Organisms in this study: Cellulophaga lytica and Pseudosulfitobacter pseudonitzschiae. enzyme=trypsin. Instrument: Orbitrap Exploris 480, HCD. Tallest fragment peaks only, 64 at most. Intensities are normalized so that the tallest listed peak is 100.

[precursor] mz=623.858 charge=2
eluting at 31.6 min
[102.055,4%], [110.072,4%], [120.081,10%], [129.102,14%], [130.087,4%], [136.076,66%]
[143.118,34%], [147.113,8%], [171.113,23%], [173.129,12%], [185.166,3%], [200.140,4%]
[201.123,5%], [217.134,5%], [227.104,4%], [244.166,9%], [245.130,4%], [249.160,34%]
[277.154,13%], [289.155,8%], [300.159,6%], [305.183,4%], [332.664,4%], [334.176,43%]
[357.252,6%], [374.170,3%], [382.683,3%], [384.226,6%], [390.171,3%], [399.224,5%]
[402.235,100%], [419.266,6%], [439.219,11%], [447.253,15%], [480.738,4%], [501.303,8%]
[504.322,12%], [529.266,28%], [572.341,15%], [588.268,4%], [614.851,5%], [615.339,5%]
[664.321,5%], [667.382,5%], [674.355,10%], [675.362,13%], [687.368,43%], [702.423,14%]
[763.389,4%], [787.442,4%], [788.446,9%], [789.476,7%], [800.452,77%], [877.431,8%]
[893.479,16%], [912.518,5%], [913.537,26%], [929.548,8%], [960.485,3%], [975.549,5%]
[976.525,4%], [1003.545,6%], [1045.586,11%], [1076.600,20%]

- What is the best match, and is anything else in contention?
  AVYILDAVPSAK
Posterior probability: 99%

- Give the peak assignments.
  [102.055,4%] ?, [110.072,4%] ?, [120.081,10%] ?, [129.102,14%] y1-18, [130.087,4%] y1-17, [136.076,66%] imm(Y)
[143.118,34%] a2, [147.113,8%] y1, [171.113,23%] b2, [173.129,12%] ?, [185.166,3%] ?, [200.140,4%] y2-18
[201.123,5%] y2-17, [217.134,5%] ?, [227.104,4%] ?, [244.166,9%] ?, [245.130,4%] ?, [249.160,34%] int(YI-28)
[277.154,13%] int(YI), [289.155,8%] ?, [300.159,6%] ?, [305.183,4%] y3, [332.664,4%] ?, [334.176,43%] b3
[357.252,6%] ?, [374.170,3%] ?, [382.683,3%] ?, [384.226,6%] y4-18, [390.171,3%] ?, [399.224,5%] int(LDAV)
[402.235,100%] y4, [419.266,6%] ?, [439.219,11%] ?, [447.253,15%] ?, [480.738,4%] ?, [501.303,8%] y5
[504.322,12%] ?, [529.266,28%] ?, [572.341,15%] y6, [588.268,4%] ?, [614.851,5%] parent-18^2, [615.339,5%] parent-17^2
[664.321,5%] ?, [667.382,5%] ?, [674.355,10%] ?, [675.362,13%] ?, [687.368,43%] y7, [702.423,14%] ?
[763.389,4%] ?, [787.442,4%] ?, [788.446,9%] ?, [789.476,7%] ?, [800.452,77%] y8, [877.431,8%] ?
[893.479,16%] ?, [912.518,5%] ?, [913.537,26%] y9, [929.548,8%] ?, [960.485,3%] ?, [975.549,5%] ?
[976.525,4%] ?, [1003.545,6%] ?, [1045.586,11%] ?, [1076.600,20%] y10
Probable second peptide in the scan: IHFHEVNVPEYPLFK (3+, m/z 623.66): 504.322 -> y4, 664.321 -> b5, 667.382 -> y5, 763.389 -> b6, 877.431 -> b7, 893.479 -> y7